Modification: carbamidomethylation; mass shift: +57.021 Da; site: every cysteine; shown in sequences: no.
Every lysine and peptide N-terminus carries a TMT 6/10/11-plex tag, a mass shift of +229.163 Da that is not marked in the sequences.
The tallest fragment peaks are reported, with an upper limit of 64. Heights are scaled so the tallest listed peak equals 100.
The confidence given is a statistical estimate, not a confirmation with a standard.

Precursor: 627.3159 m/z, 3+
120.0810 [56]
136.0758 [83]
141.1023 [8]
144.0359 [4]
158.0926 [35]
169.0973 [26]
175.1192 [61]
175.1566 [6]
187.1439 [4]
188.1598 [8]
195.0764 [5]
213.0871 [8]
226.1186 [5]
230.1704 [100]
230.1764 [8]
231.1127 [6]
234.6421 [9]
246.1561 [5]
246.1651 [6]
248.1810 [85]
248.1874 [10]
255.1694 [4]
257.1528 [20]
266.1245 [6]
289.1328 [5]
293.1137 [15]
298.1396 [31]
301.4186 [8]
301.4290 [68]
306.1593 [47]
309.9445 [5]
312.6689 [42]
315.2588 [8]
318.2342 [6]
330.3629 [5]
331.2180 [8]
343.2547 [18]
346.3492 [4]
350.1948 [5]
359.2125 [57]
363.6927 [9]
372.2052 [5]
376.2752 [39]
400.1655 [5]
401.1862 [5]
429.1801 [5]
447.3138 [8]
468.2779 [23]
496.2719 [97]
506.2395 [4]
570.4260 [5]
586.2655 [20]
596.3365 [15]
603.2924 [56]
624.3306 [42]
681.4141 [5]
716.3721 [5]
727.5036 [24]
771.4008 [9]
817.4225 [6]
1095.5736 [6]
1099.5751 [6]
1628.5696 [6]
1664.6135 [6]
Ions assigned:
* 175.1192 = y1
* 306.1593 = y2
* 506.2395 = y4
* 603.2924 = y5
* 716.3721 = y6
* 817.4225 = y7
* 359.2125 = b1
* 496.2719 = b2
* 624.3306 = b3
* 312.6689 = b3++
* 771.4008 = b4
* 158.0926 = y1-NH3
* 289.1328 = y2-NH3
* 586.2655 = y5-NH3
* 331.2180 = a1
* 468.2779 = a2
* 596.3365 = a3
* 141.1023 = PA-CO internal
* 169.0973 = PA internal
* 266.1245 = HQ internal
* 293.1137 = YE internal
* 298.1396 = PAE internal
* 429.1801 = PAEM internal
* 120.0810 = Imm-F
* 136.0758 = Imm-Y
* 230.1704 = intact tag
Best hit: EHQFYETLPAEMR
Conf.: high, 99%
Other candidates: none
Mods: only the fixed ones
Molecular formula: C81[13C]4H127N20[15N]O25S
Calculated mass: 1878.9137 Da
Precursor error: +6.5 ppm
Bond coverage: 10 of 12
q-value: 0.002
Protein's organism: Mus musculus
Order not shown by the fragments: Y5-E6, A10-E11

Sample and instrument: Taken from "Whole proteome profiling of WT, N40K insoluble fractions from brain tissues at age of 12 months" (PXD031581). Biological source: Mus musculus. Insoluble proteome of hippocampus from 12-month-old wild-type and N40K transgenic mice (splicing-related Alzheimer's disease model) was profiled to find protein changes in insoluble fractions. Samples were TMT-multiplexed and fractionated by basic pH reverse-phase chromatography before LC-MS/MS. Conditions of this sample: run type: fraction series; material: hippocampus; time: 12 months of age; extract: RIPA-insoluble fraction (8 M urea, 2% SDS); tmt mix: wild type and N40K transgenic; fraction: 32. The proteins had been digested by trypsin. Acquisition details: instrument Q Exactive HF, fragmentation HCD.